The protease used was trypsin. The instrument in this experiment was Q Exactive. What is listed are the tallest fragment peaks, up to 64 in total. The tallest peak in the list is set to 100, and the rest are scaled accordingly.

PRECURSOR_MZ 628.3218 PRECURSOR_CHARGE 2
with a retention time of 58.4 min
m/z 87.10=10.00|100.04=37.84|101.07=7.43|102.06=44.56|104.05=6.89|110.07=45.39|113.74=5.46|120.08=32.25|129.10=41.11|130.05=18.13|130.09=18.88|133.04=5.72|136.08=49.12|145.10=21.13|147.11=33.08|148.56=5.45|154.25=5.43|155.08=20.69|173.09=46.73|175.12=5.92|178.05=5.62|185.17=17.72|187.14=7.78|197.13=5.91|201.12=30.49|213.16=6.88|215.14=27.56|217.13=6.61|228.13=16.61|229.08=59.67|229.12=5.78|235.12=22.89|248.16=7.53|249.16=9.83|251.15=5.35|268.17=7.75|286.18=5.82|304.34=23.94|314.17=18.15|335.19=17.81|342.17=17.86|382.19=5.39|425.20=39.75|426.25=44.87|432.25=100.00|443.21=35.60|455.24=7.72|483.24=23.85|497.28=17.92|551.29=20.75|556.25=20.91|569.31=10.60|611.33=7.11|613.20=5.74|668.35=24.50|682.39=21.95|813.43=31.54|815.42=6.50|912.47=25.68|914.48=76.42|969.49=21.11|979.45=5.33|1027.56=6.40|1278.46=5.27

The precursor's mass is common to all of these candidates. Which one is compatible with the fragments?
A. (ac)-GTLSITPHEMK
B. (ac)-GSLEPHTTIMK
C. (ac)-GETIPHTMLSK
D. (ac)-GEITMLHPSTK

Answer D: (ac)-GEITMLHPSTK.

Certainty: 99%
Explained peaks:
b1: 100.04
immonium E: 102.06
immonium M: 104.05
immonium H: 110.07
y1-H2O: 129.10
y1-NH3: 130.09
y1: 147.11
int(IT-CO): 187.14
int(IT-H2O): 197.13
int(IT): 215.14
b2: 229.08
int(HP): 235.12
y2: 248.16
int(LH): 251.15
a3: 314.17
y3: 335.19
b3: 342.17
int(MLH): 382.19
b4-H2O: 425.20
y4: 432.25
b4: 443.21
int(TMLH): 483.24
y5-H2O: 551.29
b5-H2O: 556.25
y5: 569.31
y6: 682.39
y7: 813.43
y8: 914.48
y9: 1027.56